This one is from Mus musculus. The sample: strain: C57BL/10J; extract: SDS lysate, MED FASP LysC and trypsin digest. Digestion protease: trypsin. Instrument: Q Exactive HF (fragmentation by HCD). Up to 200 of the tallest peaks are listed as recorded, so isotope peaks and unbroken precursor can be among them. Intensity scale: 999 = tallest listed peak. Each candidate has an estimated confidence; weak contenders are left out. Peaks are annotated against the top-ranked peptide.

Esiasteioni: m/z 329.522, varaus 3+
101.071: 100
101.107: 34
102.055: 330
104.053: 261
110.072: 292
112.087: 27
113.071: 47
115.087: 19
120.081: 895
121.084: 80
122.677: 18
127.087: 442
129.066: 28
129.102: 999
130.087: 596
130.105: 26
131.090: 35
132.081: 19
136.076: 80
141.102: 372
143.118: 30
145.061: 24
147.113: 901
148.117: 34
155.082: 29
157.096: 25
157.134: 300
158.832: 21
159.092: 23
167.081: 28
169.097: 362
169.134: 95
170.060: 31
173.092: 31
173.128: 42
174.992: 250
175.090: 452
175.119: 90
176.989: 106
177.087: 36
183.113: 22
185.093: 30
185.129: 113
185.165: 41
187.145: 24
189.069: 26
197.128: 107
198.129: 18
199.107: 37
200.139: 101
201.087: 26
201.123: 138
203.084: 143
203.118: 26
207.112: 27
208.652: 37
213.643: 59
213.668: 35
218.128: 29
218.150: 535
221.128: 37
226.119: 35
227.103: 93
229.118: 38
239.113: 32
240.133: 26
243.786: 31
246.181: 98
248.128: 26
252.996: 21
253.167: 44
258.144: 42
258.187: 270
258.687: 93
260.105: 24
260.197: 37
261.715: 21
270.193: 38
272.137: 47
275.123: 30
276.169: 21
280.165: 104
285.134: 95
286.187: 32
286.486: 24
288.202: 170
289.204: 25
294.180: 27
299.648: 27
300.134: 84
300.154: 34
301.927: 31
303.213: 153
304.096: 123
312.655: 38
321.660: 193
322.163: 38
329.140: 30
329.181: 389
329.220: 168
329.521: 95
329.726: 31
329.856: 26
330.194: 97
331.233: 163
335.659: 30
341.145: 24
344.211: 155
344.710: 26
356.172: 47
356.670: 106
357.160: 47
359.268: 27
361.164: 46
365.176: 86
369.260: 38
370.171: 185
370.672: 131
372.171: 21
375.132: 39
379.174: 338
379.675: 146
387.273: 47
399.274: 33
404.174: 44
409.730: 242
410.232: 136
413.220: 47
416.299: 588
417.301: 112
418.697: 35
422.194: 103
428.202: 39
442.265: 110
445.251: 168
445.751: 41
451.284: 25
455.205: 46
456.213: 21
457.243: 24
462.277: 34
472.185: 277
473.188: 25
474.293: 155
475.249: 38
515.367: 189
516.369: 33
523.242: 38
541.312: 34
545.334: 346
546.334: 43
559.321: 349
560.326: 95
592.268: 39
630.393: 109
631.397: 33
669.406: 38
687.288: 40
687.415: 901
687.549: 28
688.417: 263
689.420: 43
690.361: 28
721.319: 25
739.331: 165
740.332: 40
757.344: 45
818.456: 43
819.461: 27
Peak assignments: 129.102: y1-H2O | 147.113: y1 | 687.415: y6 | 130.087: y1-NH3 | 416.299: y3 | 141.102: a2 | 169.097: b2 | 472.185: b5 | 258.187: y4++ | 688.417: y6 iso1 | 104.053: immonium M | 409.730: y7++ | 515.367: y4 | 445.251: y8++ | 344.211: y6++ | 303.213: y2 | 410.232: y7++ iso1 | 304.096: internal MGD | 417.301: y3 iso1 | 630.393: y5 | 200.139: y3-NH3++ | 329.521: precursor+++ | 258.687: y4++ iso1 | 357.160: b4 | 818.456: y7 | 689.420: y6 iso2 | 445.751: y8++ iso1 | 375.132: internal AMGD | 669.406: y6-H2O | 369.260: internal VLR | 208.652: y3++ | 131.090: y1-NH3 iso1 | 148.117: y1 iso1 | 101.107: immonium K | 399.274: y3-NH3 | 631.397: y5 iso1 | 516.369: y4 iso1 | 286.187: y2-NH3 | 112.087: immonium R-NH3 | 819.461: y7 iso1 | 329.856: precursor+++ iso1 | 344.710: y6++ iso1 | 130.105: y1-H2O iso1 | 473.188: b5 iso1 | 260.105: internal AMG
Possible sequences:
1) PAMGDVLRK (99%)
Modified residues: none
Formula: C42H75N13O12S
Calculated mass: 985.5379 Da
Share of listed intensity explained: 42%
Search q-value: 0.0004
Order taken from the database: none